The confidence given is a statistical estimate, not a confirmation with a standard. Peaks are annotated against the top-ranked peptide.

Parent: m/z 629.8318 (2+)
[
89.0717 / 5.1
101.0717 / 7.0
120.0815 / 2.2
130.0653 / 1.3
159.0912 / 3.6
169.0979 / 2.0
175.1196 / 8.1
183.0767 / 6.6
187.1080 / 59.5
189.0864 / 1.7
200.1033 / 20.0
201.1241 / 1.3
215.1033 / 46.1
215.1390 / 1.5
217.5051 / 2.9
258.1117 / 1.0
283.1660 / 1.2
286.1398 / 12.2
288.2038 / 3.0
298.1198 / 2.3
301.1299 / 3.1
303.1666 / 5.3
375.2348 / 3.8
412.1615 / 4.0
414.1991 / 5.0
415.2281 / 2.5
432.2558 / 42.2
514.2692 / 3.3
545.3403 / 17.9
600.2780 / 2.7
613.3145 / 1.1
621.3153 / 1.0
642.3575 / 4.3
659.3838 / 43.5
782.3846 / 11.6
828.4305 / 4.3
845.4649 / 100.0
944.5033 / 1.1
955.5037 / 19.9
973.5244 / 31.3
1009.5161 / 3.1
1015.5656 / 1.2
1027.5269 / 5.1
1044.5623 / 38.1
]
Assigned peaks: [(175.1196, "y1 +R"), (288.2038, "y2 +L"), (375.2348, "y3 +S"), (432.2558, "y4 +G"), (545.3403, "y5 +I"), (659.3838, "y6 +N"), (845.4649, "y7 +W"), (973.5244, "y8 +Q"), (1044.5623, "y9 +A"), (215.1033, "b2 +DV"), (286.1398, "b3 +A"), (414.1991, "b4 +Q"), (600.2780, "b5 +W"), (415.2281, "y4-NH3"), (642.3575, "y6-NH3"), (828.4305, "y7-NH3"), (955.5037, "y8-H2O"), (1027.5269, "y9-NH3"), (514.2692, "y9-NH3++"), (187.1080, "a2"), (621.3153, "prec-NH3++"), (200.1033, "internal AQ"), (201.1241, "internal SL"), (301.1299, "internal WN"), (101.0717, "Imm-Q"), (159.0912, "Imm-W")]
Ranked matches:
1) DVAQWNIGSLR, secure, 99%
Modified residues: none
Elemental formula: C55H87N17O17
Calculated monoisotopic mass: 1257.6466 Da
Precursor mass error: +2.0 ppm
Bonds covered: 9 of 10
Protein match: Lysine-specific demethylase 4B (KDM4B, O94953)
Position in protein: 145-155
Organism: Homo sapiens
Precursor neutral mass: 1257.649 Da
Order taken from the database: D1-V2

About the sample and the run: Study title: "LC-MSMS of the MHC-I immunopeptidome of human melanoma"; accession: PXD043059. The material is from Homo sapiens. Conditions of this sample: extract: MHC class I immunoprecipitated peptides. Digestion enzyme: none used. Spectra from orbitrap.